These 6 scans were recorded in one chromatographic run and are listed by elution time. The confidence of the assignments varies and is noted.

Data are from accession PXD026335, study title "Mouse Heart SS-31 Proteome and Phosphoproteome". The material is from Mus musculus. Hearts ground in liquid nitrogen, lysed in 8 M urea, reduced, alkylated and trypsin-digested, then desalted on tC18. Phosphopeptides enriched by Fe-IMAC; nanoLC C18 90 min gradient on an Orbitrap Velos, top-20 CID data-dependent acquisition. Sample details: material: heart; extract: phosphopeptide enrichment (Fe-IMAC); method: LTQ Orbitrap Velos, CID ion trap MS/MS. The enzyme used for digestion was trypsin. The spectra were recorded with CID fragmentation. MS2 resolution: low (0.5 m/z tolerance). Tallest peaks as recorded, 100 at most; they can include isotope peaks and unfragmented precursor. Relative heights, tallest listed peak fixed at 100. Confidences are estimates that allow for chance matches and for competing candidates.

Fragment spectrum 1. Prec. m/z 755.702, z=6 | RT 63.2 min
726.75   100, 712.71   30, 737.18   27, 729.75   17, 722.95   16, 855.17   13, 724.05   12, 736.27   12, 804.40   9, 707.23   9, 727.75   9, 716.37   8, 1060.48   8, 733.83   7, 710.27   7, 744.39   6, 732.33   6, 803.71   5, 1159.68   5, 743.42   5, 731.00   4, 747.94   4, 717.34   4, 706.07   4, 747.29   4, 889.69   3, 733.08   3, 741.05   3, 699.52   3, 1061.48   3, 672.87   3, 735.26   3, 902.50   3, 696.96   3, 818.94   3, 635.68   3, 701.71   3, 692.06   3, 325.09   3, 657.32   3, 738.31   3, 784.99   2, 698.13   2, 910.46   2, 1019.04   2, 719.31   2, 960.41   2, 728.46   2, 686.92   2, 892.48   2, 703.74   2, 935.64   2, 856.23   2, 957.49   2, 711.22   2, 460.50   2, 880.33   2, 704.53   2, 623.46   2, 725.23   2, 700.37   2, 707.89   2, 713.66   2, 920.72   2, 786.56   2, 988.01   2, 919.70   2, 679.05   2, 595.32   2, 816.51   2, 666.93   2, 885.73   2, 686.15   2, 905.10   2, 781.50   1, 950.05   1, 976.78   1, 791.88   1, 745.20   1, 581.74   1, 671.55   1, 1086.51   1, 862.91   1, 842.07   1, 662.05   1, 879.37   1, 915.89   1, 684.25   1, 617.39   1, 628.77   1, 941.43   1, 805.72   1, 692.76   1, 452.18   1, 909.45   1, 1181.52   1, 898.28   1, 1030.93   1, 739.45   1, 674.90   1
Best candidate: unknown

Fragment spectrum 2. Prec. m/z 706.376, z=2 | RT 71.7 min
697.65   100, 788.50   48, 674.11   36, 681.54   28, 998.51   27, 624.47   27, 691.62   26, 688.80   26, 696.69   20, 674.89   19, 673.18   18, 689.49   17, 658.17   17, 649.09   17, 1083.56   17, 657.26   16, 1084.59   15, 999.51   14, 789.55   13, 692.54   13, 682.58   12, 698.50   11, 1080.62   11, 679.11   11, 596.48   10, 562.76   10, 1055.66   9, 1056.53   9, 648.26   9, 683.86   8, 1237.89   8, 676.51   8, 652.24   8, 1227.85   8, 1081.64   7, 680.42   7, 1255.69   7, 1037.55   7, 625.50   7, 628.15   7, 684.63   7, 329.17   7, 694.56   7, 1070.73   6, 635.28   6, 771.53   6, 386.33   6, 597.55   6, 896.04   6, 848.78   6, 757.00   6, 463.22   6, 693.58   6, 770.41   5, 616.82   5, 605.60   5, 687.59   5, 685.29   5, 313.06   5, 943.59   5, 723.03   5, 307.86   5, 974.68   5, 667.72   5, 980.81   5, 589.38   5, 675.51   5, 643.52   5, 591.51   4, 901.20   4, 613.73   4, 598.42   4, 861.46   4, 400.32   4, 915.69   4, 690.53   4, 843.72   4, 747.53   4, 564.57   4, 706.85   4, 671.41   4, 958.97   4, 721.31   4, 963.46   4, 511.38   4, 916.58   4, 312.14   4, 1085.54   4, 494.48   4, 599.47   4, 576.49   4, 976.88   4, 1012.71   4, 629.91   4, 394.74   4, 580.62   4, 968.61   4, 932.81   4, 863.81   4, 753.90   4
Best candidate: (fo)-RASAPLPGFSAPGR (50%) / RAS(fo)APLPGFSAPGR (10%)
Positional isomers that this scan does not fully resolve.
What each peak is, assuming the first: 329.17 -> y3 | 386.33 -> a4 | 400.32 -> y4 | 511.38 -> b5 | 596.48 -> a6 | 624.47 -> b6 | 625.50 -> b6 isotope | 691.62 -> y7 | 692.54 -> y7 isotope | 697.65 -> precursor-H2O^2 | 770.41 -> y8-H2O | 788.50 -> y8 | 789.55 -> y8 isotope | 998.51 -> y10 | 999.51 -> y10 isotope | 1012.71 -> b10 | 1055.66 -> a11 | 1083.56 -> b11 | 1227.85 -> y13 | 1237.89 -> b13

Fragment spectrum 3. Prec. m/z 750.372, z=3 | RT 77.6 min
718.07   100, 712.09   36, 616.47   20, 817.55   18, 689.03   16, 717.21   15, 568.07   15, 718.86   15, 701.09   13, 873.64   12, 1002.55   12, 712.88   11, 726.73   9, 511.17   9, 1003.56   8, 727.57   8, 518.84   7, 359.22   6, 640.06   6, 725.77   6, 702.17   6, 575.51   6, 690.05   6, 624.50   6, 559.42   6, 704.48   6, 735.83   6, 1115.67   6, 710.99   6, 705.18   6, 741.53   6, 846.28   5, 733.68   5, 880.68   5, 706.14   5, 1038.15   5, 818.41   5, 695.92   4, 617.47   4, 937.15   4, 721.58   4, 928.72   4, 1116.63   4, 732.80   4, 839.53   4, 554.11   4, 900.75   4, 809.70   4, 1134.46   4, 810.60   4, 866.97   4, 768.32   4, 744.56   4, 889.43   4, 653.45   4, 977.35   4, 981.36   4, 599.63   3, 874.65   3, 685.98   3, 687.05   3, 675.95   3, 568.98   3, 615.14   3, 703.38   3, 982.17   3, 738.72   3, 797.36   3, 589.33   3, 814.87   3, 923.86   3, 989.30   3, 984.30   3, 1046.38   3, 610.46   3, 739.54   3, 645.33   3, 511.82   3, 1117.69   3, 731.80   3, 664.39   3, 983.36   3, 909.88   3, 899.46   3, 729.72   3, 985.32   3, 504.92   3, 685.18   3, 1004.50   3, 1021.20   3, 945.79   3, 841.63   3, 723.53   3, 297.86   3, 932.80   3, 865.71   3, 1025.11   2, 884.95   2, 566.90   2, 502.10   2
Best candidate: PAQS(ph)ASRENLLEEQGSIALR (65%) / PAQSAS(ph)RENLLEEQGSIALR (35%)
Positional isomers that this scan does not fully resolve.
Protein match: Spectrin alpha chain, non-erythrocytic 1 (Sptan1, P16546)
What each peak is, assuming the first: 359.22 -> y3 | 511.17 -> b9^2 | 518.84 -> b10-H3PO4^2 | 559.42 -> y5 | 568.07 -> b10^2 | 575.51 -> b11-H3PO4^2 | 616.47 -> y6 | 617.47 -> y6 isotope | 640.06 -> b12-H3PO4^2 | 689.03 -> b12^2 | 704.48 -> b13-H3PO4^2 | 712.09 -> y19-H2O^3 | 718.07 -> precursor-H3PO4^3 | 817.55 -> b14^2 | 873.64 -> y8 | 874.65 -> y8 isotope | 1002.55 -> y9 | 1003.56 -> y9 isotope | 1115.67 -> y10 | 1116.63 -> y10 isotope | 1134.46 -> b10

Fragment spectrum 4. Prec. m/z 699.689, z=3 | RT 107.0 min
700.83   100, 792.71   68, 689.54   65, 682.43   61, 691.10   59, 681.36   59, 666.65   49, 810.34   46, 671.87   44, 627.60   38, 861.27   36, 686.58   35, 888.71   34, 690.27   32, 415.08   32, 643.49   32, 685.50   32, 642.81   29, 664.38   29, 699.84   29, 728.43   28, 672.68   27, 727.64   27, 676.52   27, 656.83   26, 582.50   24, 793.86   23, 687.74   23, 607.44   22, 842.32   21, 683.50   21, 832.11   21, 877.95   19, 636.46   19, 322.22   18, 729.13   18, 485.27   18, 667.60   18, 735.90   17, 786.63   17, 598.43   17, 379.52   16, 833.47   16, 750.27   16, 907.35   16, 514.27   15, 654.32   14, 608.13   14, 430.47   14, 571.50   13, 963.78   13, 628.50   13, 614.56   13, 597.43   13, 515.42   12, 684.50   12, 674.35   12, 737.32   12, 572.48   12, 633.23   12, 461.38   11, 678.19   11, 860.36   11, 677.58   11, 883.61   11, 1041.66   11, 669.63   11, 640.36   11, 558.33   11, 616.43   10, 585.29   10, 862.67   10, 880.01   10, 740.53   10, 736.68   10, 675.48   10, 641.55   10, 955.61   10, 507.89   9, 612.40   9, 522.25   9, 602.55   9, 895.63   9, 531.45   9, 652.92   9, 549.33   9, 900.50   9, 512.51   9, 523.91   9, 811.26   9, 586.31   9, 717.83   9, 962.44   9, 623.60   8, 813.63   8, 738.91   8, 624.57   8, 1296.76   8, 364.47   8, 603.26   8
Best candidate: (fo)-SLDAVITNLTQGEEYLFR (90%)
What each peak is: 322.22 -> y2 | 514.27 -> b5 | 598.43 -> y4 | 627.60 -> b6 | 685.50 -> y11^2 | 727.64 -> y5 | 728.43 -> b7 | 735.90 -> y12^2 | 792.71 -> y13^2 | 832.11 -> b15^2 | 842.32 -> y14^2 | 877.95 -> y15^2 | 888.71 -> b16^2 | 955.61 -> b9 | 962.44 -> b17^2 | 1041.66 -> y8

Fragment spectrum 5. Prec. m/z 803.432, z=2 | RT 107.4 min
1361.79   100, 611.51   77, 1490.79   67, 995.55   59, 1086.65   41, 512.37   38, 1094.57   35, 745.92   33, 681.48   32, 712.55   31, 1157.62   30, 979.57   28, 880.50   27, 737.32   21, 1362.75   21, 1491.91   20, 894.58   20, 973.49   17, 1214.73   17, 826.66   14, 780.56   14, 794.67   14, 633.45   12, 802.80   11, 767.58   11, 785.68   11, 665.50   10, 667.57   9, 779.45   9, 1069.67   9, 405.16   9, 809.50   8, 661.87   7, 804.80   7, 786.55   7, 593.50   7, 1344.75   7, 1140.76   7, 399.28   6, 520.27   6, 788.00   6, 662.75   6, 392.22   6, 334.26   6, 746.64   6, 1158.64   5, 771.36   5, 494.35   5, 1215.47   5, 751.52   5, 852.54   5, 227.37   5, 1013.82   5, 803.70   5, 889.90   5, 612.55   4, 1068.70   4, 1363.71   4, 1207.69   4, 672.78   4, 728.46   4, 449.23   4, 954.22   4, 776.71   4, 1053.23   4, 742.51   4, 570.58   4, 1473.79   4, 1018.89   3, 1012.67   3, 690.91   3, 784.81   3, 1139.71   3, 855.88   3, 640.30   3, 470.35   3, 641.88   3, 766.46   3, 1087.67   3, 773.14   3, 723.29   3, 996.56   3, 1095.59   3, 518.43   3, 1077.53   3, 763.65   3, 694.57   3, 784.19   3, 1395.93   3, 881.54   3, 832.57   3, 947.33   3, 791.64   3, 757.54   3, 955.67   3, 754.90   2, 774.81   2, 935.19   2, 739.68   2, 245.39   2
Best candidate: (fo)-LKEIVTNFLAGFEP (75%) / LK(fo)EIVTNFLAGFEP (15%)
Positional isomers that this scan does not fully resolve.
Protein match: ATP synthase F(1) complex subunit alpha, mitochondrial (Atp5f1a, Q03265)
What each peak is, assuming the first: 392.22 -> y3 | 399.28 -> b3 | 449.23 -> y4 | 494.35 -> b4-H2O | 512.37 -> b4 | 520.27 -> y5 | 593.50 -> b5-H2O | 611.51 -> b5 | 612.55 -> b5 isotope | 633.45 -> y6 | 681.48 -> b12^2 | 694.57 -> b6-H2O | 712.55 -> b6 | 745.92 -> b13^2 | 780.56 -> y7 | 794.67 -> precursor-H2O^2 | 809.50 -> b7-NH3 | 826.66 -> b7 | 894.58 -> y8 | 955.67 -> b8-H2O | 973.49 -> b8 | 995.55 -> y9 | 996.56 -> y9 isotope | 1068.70 -> b9-H2O | 1069.67 -> b9-NH3 | 1077.53 -> y10-NH3 | 1086.65 -> b9 | 1087.67 -> b9 isotope | 1094.57 -> y10 | 1095.59 -> y10 isotope | 1139.71 -> b10-H2O | 1140.76 -> b10-NH3 | 1157.62 -> b10 | 1158.64 -> b10 isotope | 1207.69 -> y11 | 1214.73 -> b11 | 1344.75 -> b12-NH3 | 1361.79 -> b12 | 1362.75 -> b12 isotope | 1473.79 -> b13-NH3 | 1490.79 -> b13 | 1491.91 -> b13 isotope

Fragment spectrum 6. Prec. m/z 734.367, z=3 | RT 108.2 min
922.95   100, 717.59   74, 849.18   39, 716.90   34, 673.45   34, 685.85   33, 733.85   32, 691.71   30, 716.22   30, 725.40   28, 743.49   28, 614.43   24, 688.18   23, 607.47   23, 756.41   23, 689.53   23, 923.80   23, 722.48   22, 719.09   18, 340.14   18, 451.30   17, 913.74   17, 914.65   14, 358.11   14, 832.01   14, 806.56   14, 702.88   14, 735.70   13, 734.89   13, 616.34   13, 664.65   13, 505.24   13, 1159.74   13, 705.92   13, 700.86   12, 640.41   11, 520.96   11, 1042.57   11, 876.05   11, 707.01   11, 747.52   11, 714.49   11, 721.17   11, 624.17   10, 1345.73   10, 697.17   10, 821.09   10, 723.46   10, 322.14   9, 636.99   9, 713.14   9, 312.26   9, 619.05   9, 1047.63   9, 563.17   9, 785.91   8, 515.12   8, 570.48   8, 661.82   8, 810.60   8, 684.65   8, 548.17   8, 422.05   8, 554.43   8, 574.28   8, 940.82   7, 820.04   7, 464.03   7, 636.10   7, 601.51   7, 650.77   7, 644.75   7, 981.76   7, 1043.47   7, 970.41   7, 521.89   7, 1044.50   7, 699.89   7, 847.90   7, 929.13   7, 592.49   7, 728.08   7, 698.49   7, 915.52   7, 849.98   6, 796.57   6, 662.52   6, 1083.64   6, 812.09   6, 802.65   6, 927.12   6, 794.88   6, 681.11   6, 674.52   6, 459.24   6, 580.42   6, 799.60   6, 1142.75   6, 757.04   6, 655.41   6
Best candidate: (fo)-ETVFSVQNLIEGLEYEFR (90%)
Protein match: Titin (Ttn, A2ASS6)
What each peak is: 322.14 -> y2 | 358.11 -> b3 | 451.30 -> y3 | 505.24 -> b4 | 515.12 -> b9-H2O^2 | 574.28 -> b5-H2O | 580.42 -> b10^2 | 592.49 -> b5 | 614.43 -> y4 | 664.65 -> b12-H2O^2 | 673.45 -> b12^2 | 691.71 -> y11^2 or b6 | 721.17 -> b13-H2O^2 | 725.40 -> y5-H2O | 743.49 -> y5 | 849.18 -> y14^2 | 876.05 -> b15^2 | 913.74 -> y7 or y15-H2O^2 | 922.95 -> y15^2 | 940.82 -> b16^2 | 1042.57 -> y8 | 1043.47 -> y8 isotope | 1159.74 -> b10 | 1345.73 -> b12